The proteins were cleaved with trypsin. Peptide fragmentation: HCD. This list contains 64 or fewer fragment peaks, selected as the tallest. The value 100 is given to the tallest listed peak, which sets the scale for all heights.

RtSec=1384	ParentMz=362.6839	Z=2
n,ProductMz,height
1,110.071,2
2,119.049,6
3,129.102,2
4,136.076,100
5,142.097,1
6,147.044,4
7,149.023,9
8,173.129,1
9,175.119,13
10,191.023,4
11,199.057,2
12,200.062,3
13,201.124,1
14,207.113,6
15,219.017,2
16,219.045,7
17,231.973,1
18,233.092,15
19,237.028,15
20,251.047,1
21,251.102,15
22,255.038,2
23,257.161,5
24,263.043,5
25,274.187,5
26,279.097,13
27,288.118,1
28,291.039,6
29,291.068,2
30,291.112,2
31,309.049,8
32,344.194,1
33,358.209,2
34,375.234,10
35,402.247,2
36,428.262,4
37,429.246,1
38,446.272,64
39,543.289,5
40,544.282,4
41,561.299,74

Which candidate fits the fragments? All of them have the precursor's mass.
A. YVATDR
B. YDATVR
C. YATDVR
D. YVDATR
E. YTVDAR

B
A count of matched b and y ions gives 2 for A, 6 for B, 3 for C, 2 for D and 2 for E.

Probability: 99%
Explained peaks: [(136.076, "immonium Y"), (173.129, "internal TV-CO"), (175.119, "y1"), (201.124, "internal TV"), (251.102, "a2"), (257.161, "y2-NH3"), (274.187, "y2"), (279.097, "b2"), (288.118, "internal DAT"), (358.209, "y3-NH3"), (375.234, "y3"), (428.262, "y4-H2O"), (429.246, "y4-NH3"), (446.272, "y4"), (543.289, "y5-H2O"), (561.299, "y5")]